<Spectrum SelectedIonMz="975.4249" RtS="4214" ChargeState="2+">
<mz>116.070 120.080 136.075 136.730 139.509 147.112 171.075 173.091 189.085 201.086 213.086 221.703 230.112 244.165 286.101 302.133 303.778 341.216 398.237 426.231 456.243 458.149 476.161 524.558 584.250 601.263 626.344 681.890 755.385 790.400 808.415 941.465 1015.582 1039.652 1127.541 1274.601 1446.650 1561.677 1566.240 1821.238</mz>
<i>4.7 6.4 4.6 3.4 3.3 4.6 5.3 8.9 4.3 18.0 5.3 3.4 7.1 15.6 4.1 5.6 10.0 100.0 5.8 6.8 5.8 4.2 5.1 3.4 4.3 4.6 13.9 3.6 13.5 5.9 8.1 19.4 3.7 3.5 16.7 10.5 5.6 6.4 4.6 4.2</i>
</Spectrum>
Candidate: AETSDGDFWWEGLDPPK 99%
PTMs: none
Neutral mass: 1948.835 Da
Specificity: one end was not made by the enzyme
Stretches of unproven order: A1-E2, G6-D7, G12-L13
Assigned peaks: imm. F at 120.080, y1 at 147.112, int TS-H2O at 171.075, a2 at 173.091, int TS at 189.085, b2 at 201.086, int DP at 213.086, y2 at 244.165, b3 at 302.133, y3 at 341.216, y4 at 456.243, y6 at 626.344, y7 at 755.385, y8 at 941.465, y9 at 1127.541, y10 at 1274.601, y12 at 1446.650, y13 at 1561.677

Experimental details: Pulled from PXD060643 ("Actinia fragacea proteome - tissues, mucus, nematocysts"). Sample origin: Actinia fragacea. Experimental condition: extract: SDT buffer protein extract, trypsin digest. The peptides result from digestion with trypsin. Acquisition: HCD on Q Exactive HF.